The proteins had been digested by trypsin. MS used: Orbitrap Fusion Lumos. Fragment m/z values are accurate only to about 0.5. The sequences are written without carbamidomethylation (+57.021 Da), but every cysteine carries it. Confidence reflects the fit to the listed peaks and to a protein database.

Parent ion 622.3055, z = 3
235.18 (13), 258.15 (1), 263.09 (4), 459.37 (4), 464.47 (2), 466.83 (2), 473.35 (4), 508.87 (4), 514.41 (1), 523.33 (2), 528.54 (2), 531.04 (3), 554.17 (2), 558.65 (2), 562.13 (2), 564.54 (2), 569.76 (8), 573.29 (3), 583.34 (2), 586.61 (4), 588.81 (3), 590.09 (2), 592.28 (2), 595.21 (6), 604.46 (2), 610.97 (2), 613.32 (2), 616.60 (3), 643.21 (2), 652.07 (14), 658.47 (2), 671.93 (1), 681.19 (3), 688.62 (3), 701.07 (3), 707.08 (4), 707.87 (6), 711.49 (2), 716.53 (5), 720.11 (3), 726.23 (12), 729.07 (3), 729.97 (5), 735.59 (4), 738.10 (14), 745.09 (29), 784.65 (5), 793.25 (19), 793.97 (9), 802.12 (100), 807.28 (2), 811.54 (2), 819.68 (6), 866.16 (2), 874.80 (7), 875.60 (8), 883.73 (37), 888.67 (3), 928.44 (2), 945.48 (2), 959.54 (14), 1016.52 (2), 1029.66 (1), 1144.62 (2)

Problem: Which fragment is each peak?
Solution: a2 235.18, b2 263.09, y3 459.37, y7++ 473.35, y8++ 531.04, y9++ 595.21, y10++ 652.07, y11++ 716.53, y12++ 745.09, y13-H2O++ or y13-NH3++ 793.25, y13++ 802.12, y14++ 883.73, y7 945.48

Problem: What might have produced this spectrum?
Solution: VYNGELEDEEIDRRK (high, 99%)

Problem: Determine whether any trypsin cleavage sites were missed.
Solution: No cut occurred after R13 and R14, so the count is 2.